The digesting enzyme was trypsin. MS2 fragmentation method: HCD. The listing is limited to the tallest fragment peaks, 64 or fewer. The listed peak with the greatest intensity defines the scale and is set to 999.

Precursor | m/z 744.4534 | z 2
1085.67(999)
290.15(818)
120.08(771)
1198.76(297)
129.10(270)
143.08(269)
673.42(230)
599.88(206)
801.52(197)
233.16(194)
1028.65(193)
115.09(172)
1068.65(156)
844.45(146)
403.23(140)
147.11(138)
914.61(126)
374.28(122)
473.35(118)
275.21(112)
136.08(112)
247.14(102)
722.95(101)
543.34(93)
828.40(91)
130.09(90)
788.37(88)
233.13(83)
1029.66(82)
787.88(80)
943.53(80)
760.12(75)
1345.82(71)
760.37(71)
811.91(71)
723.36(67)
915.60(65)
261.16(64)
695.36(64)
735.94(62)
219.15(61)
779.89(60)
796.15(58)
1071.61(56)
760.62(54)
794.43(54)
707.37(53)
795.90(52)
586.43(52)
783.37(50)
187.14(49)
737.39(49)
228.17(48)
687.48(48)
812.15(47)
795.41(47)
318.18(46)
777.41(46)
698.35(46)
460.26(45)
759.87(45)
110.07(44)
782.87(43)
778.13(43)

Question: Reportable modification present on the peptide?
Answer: Yes. Modification entry: carbamylation on the N-terminus.

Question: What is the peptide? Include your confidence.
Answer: [Carbamyl]-VFIGNLNTLVVKK (99%)

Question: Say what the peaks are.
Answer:
147.11  y1
275.21  y2
374.28  y3
473.35  y4
586.43  y5
687.48  y6
801.52  y7
914.61  y8
1028.65  y9
1085.67  y10
543.34  y10^2
1198.76  y11
599.88  y11^2
1345.82  y12
673.42  y12^2
143.08  b1
290.15  b2
403.23  b3
460.26  b4
129.10  y1-H2O
130.09  y1-NH3
1068.65  y10-NH3
115.09  a1
735.94  precursor-NH3^2
228.17  internal-VK
233.16  internal-FI-CO
261.16  internal-FI
318.18  internal-FIG
120.08  imm(F)